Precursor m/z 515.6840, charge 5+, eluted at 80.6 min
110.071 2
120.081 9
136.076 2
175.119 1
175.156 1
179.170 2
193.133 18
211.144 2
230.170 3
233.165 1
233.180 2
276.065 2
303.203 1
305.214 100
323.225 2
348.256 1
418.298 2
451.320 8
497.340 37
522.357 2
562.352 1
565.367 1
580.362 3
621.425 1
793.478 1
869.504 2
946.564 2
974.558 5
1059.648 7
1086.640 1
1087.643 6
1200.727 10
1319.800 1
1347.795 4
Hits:
#1 [TMTpro]-IRPESSILFLC[Carbamidomethyl]DMQEK[TMTpro] [high]
Formula: C101[13C]14H190N24[15N]4O33S2 | Protein match: Isochorismatase domain containing 2A (Isoc2a, A0A8I6GL72) | Position in protein: 11-26
Annotated peaks:
- 305.214: cleaved tag
- 1200.727: b8
- 120.081: Imm-F
- 451.320: y1
- 1059.648: a7
- 1087.643: b7
- 974.558: b6
- 1347.795: b9
- 580.362: y2
- 946.564: a6
- 418.298: b1
- 562.352: y2-H2O
- 1319.800: a9

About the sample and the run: The biological material was derived from Rattus norvegicus. Conditions of this sample: material: hippocampus; time: aged (70 weeks old at start); tmt mix: ethanol gavage and water gavage rats; fraction: 10. Protein digestion was performed with trypsin. Spectrometer: Q Exactive HF.